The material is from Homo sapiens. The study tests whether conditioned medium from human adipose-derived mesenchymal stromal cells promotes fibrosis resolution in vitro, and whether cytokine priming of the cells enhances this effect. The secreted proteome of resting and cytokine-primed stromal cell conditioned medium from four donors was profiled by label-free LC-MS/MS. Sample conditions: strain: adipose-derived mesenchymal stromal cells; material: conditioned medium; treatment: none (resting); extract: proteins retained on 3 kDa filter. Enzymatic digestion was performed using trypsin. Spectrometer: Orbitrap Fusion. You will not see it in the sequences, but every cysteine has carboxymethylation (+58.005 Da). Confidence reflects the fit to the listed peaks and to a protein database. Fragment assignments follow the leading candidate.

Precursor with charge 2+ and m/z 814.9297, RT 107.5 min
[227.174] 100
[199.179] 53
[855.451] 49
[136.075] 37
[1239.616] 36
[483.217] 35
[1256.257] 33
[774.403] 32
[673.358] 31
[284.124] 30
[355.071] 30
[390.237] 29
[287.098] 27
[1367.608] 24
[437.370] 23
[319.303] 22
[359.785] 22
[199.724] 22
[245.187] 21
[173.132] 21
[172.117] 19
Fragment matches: y2 +LL at 245.187, y8 at 855.451, y12 at 1239.616, b2 +LL at 227.174, b3 +Y at 390.237, b6 +PAD at 673.358, b7 +T at 774.403, a2 at 199.179, internal PAD at 284.124, internal GND at 287.098, internal PVGND at 483.217, Imm-Y at 136.075
What it could be:
#1 LLYPADTPVGNDQLL | highly likely
Modifications: none
Chemical formula: C74H117N17O24
Monoisotopic mass: 1627.8457 Da
Error: -0.5 ppm
Share of listed intensity explained: 69%
Bond coverage: 5 of 14
Precursor neutral mass: 1627.845 Da
Cleavage: one end was not made by the enzyme